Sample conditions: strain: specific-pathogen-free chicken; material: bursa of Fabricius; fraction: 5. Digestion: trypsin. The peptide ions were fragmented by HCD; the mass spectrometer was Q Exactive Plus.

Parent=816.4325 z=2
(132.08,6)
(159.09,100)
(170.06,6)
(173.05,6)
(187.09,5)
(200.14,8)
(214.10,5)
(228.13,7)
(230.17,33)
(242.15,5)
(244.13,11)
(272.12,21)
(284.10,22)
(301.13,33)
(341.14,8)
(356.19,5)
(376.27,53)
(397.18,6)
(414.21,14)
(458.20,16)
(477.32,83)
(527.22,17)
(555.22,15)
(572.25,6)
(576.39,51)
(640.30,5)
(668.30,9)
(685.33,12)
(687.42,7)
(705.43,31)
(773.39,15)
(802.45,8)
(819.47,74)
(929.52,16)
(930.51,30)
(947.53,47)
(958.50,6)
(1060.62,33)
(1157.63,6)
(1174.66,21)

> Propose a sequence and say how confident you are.
DGVWNLQNEVTK(+229.16), 0.99

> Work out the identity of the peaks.
Imm-W 159.09; b2 173.05; internal NL-CO 200.14; internal NL 228.13; cleaved tag 230.17; internal LQ 242.15; a3 244.13; b3 272.12; internal WN 301.13; internal NLQ 356.19; y1 376.27; internal WNL 414.21; b4 458.20; y2 477.32; b5-NH3 555.22; b5 572.25; y3 576.39; b6-NH3 668.30; b6 685.33; y4-H2O 687.42; y4 705.43; y5-NH3 802.45; y5 819.47; y6-H2O 929.52; y6-NH3 930.51; y6 947.53; y7 1060.62; y8-NH3 1157.63; y8 1174.66